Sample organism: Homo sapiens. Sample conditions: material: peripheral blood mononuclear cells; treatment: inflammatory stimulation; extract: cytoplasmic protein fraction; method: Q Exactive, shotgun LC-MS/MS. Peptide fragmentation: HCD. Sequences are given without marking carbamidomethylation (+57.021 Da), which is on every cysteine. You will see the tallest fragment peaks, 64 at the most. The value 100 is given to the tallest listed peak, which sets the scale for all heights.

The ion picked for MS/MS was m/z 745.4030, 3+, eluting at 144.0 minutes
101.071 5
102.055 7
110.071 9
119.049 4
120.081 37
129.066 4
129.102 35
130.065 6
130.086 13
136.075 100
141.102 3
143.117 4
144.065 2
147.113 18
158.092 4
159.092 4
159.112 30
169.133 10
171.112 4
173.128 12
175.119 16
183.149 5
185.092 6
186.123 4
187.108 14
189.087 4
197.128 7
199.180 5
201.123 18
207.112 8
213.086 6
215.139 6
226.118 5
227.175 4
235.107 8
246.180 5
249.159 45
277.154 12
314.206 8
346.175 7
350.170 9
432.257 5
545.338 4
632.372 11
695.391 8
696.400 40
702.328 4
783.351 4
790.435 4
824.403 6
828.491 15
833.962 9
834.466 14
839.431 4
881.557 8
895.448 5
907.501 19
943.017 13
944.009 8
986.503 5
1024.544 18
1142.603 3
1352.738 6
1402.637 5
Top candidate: SVYAFSARPLAGGEPVSLGSLR (99%)
Modifications: none
Molecular formula: C100H160N28O30
Theoretical neutral mass: 2233.1855 Da
Precursor mass error: +0.7 ppm
Protein's organism: Homo sapiens
Interpreted peaks:
| m/z | ion |
|---|---|
| 101.071 | internal-AG-CO |
| 102.055 | imm E |
| 120.081 | imm F |
| 129.066 | internal-AG |
| 136.075 | imm Y |
| 143.117 | internal-LG-CO |
| 158.092 | y1-NH3 |
| 159.112 | a2 |
| 169.133 | internal-PV-CO |
| 171.112 | internal-LG |
| 173.128 | internal-SL-CO |
| 175.119 | y1 |
| 187.108 | b2 |
| 197.128 | internal-PV |
| 201.123 | internal-SL |
| 207.112 | internal-YA-CO |
| 235.107 | internal-YA |
| 350.170 | b3 |
| 432.257 | y4 |
| 545.338 | y5 |
| 632.372 | y6 |
| 790.435 | y16^2 |
| 828.491 | y8 |
| 833.962 | y17^2 |
| 834.466 | y17^2 isotope |
| 907.501 | y18^2 |
| 943.017 | y19^2 |
| 1024.544 | y20^2 |
| 1142.603 | y12 |
| 1352.738 | y14 |